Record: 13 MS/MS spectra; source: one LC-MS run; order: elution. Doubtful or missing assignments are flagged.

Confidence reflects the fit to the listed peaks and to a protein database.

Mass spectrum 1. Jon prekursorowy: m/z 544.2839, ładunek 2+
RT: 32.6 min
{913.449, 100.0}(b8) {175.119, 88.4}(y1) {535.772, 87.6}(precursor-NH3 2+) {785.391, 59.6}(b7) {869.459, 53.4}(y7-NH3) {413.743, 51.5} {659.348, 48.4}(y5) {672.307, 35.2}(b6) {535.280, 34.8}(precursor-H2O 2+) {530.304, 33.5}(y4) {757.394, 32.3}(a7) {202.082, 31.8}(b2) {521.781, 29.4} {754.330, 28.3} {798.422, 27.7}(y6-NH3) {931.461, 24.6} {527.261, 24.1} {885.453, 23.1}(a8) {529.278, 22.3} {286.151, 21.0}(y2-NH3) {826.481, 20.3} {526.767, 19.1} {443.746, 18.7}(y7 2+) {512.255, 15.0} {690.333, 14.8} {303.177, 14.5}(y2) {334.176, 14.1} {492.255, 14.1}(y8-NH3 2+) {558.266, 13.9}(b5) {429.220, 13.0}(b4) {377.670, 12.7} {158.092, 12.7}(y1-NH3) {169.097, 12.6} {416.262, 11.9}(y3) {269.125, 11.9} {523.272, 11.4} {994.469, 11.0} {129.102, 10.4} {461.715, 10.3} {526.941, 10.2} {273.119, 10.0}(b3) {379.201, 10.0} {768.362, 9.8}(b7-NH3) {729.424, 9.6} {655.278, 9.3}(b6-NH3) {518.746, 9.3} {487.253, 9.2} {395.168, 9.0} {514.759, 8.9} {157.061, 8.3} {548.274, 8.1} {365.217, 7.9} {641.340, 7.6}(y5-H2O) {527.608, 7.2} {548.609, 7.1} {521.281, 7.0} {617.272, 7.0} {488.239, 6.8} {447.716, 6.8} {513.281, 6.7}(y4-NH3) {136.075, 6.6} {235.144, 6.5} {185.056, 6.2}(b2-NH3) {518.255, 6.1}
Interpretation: SNARENIQR
Assignment confidence: 99%
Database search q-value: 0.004
Protein match: Serum amyloid A-2 protein (SAA2, P0DJI9)
Residues: 77-85
Protein's organism: Homo sapiens

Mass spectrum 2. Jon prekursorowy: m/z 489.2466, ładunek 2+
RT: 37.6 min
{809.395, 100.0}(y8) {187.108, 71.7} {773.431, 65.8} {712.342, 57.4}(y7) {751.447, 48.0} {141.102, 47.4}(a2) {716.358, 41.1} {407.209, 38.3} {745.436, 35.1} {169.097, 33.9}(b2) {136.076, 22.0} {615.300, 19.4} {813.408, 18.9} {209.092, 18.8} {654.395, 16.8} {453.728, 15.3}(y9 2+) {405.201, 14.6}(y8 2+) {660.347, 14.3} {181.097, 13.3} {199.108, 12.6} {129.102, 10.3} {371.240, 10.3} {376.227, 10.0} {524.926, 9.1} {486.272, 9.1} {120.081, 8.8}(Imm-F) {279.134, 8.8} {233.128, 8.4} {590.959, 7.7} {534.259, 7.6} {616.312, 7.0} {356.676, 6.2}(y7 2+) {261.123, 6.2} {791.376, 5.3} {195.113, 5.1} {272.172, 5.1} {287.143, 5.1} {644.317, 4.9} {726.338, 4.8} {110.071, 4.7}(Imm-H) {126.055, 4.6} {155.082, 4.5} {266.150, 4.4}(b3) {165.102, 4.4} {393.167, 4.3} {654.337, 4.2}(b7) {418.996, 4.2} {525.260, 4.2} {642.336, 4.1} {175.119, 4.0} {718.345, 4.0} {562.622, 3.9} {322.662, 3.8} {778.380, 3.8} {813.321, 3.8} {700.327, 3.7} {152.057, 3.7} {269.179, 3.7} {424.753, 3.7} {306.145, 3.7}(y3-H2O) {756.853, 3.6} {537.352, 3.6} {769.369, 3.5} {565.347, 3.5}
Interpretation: APPPPGHSAF
Assignment confidence: 95%
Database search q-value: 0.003
Protein match: Apolipoprotein A-V (APOA5, Q6Q788)
Residues: 315-324
Protein's organism: Homo sapiens

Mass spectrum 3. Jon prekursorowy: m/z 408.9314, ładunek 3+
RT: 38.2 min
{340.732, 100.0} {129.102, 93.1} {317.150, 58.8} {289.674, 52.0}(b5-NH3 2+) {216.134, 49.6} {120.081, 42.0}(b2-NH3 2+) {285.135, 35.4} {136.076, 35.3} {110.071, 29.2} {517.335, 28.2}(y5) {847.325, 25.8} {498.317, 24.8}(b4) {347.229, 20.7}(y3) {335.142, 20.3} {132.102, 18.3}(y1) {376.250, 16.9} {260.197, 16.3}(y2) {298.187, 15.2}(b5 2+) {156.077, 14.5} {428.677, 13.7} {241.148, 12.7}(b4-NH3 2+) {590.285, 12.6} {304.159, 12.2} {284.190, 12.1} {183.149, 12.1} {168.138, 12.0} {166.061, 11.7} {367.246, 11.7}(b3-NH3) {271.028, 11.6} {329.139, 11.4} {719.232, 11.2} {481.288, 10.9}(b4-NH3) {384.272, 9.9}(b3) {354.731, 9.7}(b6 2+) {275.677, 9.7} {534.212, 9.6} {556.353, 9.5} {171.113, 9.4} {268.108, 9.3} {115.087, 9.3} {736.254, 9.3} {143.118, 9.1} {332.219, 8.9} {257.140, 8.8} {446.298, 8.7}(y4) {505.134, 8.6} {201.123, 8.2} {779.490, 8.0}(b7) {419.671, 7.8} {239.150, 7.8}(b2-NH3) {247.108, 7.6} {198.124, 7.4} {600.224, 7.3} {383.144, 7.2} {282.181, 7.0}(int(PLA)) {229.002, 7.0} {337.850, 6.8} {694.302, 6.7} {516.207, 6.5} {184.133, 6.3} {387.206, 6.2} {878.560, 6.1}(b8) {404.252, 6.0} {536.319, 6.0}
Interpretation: VRKNPLAVSKI
Assignment confidence: 99%
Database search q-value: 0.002
Protein match: 2-Hydroxyacid oxidase 1 (HAO1, Q9UJM8)
Residues: 360-370
Protein's organism: Homo sapiens

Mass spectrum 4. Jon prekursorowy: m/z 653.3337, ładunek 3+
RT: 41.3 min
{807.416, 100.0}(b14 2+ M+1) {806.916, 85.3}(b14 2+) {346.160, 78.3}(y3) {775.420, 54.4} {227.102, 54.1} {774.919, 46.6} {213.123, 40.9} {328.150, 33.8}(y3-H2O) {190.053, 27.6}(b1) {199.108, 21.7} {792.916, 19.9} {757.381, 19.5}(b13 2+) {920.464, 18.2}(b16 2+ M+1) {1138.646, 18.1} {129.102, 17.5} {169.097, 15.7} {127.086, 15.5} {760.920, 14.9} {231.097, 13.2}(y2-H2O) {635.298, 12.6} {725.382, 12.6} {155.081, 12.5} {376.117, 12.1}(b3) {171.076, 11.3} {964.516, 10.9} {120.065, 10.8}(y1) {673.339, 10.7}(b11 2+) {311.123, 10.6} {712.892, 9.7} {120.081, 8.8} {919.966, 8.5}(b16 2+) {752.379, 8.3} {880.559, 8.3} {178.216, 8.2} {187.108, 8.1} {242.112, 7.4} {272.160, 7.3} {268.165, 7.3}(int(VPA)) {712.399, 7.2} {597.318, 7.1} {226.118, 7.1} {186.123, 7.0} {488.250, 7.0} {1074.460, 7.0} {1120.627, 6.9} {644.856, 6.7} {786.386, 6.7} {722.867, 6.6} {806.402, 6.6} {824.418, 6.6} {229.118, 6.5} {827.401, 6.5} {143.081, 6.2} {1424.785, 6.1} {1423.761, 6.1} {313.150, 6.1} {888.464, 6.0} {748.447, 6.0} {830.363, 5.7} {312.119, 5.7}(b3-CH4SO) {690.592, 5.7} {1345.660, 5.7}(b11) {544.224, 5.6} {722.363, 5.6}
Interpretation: (ac)-M(ox)EGVEEKKKEVPAVPET
Assignment confidence: 90%
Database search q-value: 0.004
Protein match: Large ribosomal subunit protein uL30 (RPL7, P18124)
Residues: 1-17
Protein's organism: Homo sapiens

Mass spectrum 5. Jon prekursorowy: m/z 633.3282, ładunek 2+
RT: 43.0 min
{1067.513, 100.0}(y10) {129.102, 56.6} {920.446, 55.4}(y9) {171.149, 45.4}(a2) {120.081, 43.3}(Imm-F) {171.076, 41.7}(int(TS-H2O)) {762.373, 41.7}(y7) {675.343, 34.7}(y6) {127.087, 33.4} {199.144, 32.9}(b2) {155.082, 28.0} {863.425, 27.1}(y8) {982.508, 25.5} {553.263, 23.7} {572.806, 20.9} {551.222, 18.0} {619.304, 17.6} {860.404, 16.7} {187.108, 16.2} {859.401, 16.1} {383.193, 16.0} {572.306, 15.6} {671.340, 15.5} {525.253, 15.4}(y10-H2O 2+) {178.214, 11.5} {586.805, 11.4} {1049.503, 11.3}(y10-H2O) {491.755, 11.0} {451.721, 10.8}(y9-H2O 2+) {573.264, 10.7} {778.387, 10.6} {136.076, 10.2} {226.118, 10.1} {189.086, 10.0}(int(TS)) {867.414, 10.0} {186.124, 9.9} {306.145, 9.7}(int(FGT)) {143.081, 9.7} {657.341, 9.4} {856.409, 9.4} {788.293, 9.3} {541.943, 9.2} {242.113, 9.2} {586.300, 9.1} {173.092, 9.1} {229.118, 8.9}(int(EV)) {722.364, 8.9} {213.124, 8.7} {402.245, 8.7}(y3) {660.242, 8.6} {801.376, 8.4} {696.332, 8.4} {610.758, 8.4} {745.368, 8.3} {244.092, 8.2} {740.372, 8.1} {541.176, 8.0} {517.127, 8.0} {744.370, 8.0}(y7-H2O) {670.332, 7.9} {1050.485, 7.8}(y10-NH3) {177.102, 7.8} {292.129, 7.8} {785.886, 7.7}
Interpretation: VVFGTSGSEVQR
Assignment confidence: 99%
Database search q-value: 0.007
Protein match: NHL repeat-containing protein 2 (NHLRC2, Q8NBF2)
Residues: 341-352
Protein's organism: Homo sapiens

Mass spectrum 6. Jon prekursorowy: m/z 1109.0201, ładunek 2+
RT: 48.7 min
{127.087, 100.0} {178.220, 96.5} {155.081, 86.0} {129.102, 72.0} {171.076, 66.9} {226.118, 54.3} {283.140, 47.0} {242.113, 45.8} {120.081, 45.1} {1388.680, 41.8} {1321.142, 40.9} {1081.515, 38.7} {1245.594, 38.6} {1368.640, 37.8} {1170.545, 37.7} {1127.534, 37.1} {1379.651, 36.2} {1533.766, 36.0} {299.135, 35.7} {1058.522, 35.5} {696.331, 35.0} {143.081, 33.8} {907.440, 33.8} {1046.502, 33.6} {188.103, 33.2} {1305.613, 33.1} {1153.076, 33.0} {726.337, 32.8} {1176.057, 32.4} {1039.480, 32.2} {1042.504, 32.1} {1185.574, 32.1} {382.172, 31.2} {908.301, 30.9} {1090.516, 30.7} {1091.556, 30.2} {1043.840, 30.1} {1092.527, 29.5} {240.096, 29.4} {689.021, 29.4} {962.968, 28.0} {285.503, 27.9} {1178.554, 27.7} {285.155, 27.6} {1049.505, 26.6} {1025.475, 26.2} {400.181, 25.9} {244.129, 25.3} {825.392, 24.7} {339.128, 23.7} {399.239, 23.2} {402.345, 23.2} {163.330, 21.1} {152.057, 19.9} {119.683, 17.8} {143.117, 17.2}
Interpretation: unidentified

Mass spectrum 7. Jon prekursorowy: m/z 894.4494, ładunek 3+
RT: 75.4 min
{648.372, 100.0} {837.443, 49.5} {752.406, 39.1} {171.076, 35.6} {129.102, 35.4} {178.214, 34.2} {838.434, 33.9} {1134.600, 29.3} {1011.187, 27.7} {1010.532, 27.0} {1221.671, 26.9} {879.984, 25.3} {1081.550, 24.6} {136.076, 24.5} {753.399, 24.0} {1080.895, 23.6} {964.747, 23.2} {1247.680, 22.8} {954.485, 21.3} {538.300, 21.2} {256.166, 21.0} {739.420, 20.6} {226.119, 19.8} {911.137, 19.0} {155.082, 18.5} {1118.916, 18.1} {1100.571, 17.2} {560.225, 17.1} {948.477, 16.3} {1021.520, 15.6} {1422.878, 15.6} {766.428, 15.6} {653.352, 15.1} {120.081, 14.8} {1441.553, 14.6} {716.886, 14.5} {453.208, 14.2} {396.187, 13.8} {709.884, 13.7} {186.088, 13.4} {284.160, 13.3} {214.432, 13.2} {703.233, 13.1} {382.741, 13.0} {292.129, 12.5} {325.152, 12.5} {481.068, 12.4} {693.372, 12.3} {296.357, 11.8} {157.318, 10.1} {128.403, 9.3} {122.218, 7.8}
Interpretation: no confident match

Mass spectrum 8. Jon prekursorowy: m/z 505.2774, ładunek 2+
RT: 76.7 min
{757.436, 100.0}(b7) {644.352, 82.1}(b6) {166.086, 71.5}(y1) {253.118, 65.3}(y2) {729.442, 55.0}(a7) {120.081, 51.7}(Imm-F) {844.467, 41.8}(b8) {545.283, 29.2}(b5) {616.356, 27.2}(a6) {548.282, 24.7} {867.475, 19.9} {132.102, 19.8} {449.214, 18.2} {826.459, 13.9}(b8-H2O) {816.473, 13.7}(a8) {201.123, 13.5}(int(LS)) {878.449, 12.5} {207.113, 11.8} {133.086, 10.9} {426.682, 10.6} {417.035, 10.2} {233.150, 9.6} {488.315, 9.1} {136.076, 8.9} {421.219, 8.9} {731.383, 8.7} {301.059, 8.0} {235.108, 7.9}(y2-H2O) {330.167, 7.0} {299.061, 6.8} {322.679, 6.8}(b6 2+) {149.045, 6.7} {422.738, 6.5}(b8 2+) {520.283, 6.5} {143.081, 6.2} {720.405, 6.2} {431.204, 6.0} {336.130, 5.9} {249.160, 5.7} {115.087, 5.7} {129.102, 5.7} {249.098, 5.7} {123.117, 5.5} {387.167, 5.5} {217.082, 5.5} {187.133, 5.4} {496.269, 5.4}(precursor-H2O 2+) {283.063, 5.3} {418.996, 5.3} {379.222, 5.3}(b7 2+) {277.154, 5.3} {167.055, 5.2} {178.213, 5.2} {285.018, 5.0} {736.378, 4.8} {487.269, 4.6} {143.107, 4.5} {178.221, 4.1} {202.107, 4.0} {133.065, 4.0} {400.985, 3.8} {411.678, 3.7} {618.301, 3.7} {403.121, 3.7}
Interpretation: RPGSFVLSF
Assignment confidence: 85%
Other candidates: something unlisted - 15%
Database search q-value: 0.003
Protein match: Ras GTPase-activating protein 1 (RASA1, P20936)
Residues: 212-220
Protein's organism: Homo sapiens

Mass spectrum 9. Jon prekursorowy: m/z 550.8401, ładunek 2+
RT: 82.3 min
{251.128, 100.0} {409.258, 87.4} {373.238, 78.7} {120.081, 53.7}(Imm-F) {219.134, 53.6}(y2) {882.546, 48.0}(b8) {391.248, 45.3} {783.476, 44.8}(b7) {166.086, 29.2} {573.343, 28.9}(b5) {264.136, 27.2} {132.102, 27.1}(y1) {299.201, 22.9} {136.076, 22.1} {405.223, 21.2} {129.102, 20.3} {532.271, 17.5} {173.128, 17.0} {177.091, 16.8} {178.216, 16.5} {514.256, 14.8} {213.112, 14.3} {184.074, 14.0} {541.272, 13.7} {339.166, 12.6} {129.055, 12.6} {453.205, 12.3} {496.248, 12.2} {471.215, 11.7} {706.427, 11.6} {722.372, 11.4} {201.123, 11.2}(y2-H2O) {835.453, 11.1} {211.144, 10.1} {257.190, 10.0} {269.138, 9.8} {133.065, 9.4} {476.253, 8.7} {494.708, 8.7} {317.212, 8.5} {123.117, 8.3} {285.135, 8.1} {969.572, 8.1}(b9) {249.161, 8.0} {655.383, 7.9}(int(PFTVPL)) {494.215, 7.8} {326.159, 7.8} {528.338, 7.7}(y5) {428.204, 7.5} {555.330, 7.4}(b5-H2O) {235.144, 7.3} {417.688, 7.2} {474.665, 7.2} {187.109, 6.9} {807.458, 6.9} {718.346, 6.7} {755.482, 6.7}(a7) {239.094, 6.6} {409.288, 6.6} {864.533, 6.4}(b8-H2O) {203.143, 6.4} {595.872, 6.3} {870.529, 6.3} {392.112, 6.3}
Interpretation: KPFTVPLVSL
Assignment confidence: 85%
Other candidates: something unlisted - 15%
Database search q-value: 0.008
Protein match: Copine-2 (CPNE2, Q96FN4)
Residues: 208-217
Protein's organism: Homo sapiens

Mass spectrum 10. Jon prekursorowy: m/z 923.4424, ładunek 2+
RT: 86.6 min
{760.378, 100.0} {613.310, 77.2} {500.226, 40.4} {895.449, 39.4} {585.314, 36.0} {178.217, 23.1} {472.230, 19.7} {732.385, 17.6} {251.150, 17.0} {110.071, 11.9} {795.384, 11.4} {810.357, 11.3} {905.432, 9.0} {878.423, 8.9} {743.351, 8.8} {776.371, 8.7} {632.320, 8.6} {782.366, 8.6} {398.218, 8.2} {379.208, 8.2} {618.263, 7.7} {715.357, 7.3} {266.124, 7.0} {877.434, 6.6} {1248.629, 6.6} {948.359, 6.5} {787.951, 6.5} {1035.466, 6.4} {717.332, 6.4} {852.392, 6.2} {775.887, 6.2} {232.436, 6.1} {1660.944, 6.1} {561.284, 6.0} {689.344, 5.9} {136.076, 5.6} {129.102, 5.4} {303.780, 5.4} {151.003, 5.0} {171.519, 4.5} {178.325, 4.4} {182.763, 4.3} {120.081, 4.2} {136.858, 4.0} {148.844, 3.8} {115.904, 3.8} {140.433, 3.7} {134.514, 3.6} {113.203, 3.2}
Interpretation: unknown

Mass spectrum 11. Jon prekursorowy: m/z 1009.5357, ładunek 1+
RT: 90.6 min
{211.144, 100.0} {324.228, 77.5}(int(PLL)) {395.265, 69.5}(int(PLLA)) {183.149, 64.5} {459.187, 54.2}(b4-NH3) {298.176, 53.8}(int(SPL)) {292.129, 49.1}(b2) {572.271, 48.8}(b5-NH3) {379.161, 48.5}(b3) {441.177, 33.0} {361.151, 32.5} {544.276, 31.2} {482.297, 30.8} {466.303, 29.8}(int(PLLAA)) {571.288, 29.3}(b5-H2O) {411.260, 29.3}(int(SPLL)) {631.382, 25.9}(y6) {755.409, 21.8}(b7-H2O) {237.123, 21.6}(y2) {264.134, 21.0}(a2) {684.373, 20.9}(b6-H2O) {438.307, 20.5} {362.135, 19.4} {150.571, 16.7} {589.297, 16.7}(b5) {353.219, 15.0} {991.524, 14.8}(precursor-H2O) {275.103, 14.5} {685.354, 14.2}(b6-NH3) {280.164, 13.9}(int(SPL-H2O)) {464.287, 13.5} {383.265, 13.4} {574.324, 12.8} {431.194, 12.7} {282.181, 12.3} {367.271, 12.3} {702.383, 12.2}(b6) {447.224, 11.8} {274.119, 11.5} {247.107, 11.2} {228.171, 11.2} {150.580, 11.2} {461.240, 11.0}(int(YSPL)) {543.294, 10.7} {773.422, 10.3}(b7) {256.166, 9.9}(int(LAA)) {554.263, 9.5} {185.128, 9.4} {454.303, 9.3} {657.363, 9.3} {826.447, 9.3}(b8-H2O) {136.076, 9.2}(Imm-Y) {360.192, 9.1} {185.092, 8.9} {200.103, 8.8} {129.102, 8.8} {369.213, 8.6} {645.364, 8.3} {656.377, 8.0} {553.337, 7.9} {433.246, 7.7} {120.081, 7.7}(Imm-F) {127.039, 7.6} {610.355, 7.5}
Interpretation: QYSPLLAAF
Assignment confidence: 99%
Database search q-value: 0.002
Protein match: eIF5-mimic protein 2 (BZW1, Q7L1Q6)
Residues: 323-331
Protein's organism: Homo sapiens

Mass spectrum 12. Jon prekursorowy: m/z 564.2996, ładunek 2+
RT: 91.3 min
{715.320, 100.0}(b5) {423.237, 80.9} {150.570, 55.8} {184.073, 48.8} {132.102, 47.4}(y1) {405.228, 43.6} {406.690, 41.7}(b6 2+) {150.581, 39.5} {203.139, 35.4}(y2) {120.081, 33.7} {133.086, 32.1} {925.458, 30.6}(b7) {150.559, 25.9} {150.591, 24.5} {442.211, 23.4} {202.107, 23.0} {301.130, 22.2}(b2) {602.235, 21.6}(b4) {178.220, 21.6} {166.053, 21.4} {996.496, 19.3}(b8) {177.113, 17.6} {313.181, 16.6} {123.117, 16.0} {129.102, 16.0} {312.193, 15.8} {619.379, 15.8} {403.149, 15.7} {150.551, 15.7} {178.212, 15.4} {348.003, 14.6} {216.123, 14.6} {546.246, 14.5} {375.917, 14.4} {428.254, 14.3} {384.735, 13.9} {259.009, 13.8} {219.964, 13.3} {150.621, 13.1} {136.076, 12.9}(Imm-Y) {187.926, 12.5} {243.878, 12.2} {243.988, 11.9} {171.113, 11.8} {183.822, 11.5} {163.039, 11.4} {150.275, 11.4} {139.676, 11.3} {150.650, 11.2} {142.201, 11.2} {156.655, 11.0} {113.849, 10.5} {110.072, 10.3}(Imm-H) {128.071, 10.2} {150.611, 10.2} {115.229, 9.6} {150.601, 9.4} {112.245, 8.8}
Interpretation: YHWDLPLAL
Assignment confidence: 95%
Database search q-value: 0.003
Protein match: Beta-klotho (KLB, Q86Z14)
Residues: 194-202
Protein's organism: Homo sapiens

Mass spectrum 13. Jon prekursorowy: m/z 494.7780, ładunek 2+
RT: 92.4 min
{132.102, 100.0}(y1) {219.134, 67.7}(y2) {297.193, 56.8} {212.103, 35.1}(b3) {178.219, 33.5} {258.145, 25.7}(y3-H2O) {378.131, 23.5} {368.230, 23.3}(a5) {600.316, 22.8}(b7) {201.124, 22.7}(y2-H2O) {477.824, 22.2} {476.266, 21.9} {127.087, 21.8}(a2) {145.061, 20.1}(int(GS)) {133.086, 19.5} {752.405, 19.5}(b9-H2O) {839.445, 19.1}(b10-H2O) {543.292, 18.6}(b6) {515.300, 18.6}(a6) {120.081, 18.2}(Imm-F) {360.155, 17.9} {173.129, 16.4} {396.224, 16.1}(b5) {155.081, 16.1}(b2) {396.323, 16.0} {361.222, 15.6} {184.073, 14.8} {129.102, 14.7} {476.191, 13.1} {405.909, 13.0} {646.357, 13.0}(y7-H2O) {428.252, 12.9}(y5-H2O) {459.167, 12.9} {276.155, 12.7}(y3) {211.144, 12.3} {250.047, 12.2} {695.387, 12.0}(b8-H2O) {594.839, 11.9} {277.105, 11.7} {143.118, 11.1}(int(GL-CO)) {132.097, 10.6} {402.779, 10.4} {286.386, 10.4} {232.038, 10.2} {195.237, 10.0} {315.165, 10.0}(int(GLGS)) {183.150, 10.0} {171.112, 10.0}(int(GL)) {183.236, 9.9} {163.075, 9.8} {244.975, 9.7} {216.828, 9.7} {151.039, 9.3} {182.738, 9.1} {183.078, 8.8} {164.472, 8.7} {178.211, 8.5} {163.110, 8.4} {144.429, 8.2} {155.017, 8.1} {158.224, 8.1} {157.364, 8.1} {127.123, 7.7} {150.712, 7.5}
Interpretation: GPGLAFGLGSL
Assignment confidence: 99%
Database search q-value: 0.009
Protein match: Solute carrier organic anion transporter family member 2B1 (SLCO2B1, O94956)
Residues: 237-247
Protein's organism: Homo sapiens

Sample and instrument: Organism: Homo sapiens. The sample: extract: HLA-I bound peptides (immunoprecipitation). Measurement was carried out with no protease digestion. Mass spectrometer Orbitrap Fusion Lumos, fragmentation HCD.